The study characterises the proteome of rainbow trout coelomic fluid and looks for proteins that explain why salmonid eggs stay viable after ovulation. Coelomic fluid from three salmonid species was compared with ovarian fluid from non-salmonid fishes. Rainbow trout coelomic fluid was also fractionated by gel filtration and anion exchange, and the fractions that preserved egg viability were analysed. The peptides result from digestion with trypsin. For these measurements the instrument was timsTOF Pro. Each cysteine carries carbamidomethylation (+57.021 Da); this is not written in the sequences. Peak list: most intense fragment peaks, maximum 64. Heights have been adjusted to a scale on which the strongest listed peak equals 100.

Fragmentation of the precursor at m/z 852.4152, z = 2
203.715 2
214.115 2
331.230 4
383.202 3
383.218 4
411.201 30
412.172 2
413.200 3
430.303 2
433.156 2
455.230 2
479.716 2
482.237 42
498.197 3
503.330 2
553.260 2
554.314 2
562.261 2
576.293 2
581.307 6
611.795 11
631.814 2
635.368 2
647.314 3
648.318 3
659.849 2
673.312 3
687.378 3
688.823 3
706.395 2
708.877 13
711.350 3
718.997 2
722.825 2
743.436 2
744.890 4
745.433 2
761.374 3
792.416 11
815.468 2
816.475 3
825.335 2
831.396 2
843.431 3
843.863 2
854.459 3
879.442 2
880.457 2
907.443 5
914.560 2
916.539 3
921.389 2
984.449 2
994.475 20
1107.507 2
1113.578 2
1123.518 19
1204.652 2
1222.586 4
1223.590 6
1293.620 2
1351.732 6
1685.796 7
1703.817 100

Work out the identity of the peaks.
y4 (503.33); y7 (792.42); y8 (907.44); y9 (994.48); y10 (1123.52); y10++ (562.26); y11 (1222.59); y11++ (611.80); y12 (1293.62); y12++ (647.31); b3 (411.20); b4 (482.24); b5 (581.31); y6-H2O (687.38); y10-H2O++ (553.26); a3 (383.20); p (1703.82)

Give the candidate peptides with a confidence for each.
[-17.0265]-QWIAVESDSSDVTKR
Confidence: secure, 99%
Close rivals: none found